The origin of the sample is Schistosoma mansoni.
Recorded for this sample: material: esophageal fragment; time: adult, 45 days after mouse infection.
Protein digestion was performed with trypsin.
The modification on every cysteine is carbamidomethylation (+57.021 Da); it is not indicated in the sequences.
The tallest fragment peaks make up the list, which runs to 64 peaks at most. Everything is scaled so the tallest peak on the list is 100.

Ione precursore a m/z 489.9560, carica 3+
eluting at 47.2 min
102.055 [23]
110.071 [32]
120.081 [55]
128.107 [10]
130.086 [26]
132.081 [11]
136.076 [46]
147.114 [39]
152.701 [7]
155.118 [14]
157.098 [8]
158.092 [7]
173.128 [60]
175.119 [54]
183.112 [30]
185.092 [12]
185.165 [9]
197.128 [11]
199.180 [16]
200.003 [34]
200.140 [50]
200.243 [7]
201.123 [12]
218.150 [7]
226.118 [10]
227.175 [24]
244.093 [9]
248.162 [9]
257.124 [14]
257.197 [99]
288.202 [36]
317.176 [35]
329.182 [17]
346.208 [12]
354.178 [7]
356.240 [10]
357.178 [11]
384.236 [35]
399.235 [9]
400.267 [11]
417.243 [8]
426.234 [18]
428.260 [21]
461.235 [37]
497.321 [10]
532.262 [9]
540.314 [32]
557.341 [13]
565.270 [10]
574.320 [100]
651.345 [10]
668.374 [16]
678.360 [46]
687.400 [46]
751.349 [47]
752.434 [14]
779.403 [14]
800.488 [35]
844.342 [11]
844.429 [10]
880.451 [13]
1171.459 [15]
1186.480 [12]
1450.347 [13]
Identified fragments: 147.114 = y(1); 218.150 = y(2); 346.208 = y(3); 461.235 = y(4); 574.320 = y(5); 687.400 = y(6); 800.488 = y(7); 540.314 = b(5); 668.374 = b(6); 130.086 = y(1)-NH3; 200.140 = y(2)-H2O; 201.123 = y(2)-NH3; 329.182 = y(3)-NH3; 226.118 = b(2)-NH3; 651.345 = b(6)-NH3; 357.178 = int LDQ; 426.234 = int PSLQ
Candidate sequences: {"NKPSLQIILDQAK": "near certain"}
Chemical formula: C65H114N18O20; Monoisotopic mass: 1466.8457 Da; Intensity explained: 32%; Backbone bonds with an ion: 8 of 12; Protein: MRP-S23 domain-containing protein (A0AA82N4Z3); Protein positions: 305-317; Organism: Schistosoma mansoni; Order not shown by the fragments: N1-L5